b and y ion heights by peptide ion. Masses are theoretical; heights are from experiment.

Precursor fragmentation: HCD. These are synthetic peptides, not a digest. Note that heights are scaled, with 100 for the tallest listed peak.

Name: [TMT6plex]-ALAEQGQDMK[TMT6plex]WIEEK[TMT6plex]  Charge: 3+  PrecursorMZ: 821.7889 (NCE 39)
301.207	100	b1
376.276	58	y1
414.291	78	b2
485.328	50	b3
505.318	42	y2
614.371	47	b4
634.361	46	y3
645.895	10	y6++
711.415	46	y7++
742.430	23	b5
747.445	33	y4
765.921	28	b10++
768.928	3	y8++
799.451	10	b6
858.961	12	b11++
861.468	8	y10++
915.503	5	b12++
925.498	5	y11++
927.510	7	b7
933.524	31	y5
980.024	7	b13++
990.019	4	y12++
1025.538	11	y13++
1042.537	32	b8
1044.545	5	b14++
1082.080	6	y14++
1173.577	5	b9
1290.782	2	y6

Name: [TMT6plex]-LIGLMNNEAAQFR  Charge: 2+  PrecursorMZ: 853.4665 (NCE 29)
175.119	25	y1
322.187	7	y2
343.254	100	b1
450.246	5	y3
456.338	49	b2
513.360	28	b3
521.283	6	y4
592.320	27	y5
626.444	31	b4
721.363	5	y6
757.484	18	b5
835.406	7	y7
871.527	10	b6
949.449	13	y8
985.570	6	b7
1080.489	17	y9
1114.613	12	b8
1185.650	8	b9
1193.573	8	y10
1250.595	43	y11
1256.687	8	b10
1363.679	35	y12
1384.746	5	b11
1531.814	5	b12

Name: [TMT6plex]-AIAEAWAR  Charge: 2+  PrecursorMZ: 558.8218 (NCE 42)
175.119	91	y1
246.156	12	y2
301.207	58	b1
414.291	34	b2
432.235	11	y3
485.328	34	b3
503.272	37	y4
614.371	100	b4
632.315	7	y5
685.408	86	b5
703.352	22	y6
816.436	16	y7
871.488	10	b6

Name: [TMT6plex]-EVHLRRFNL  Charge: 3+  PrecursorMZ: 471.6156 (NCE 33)
132.102	25	y1
298.174	63	b3++
359.213	75	b1
458.281	100	b2
510.817	12	b6++
527.817	63	y8++
549.314	12	y4
595.340	25	b3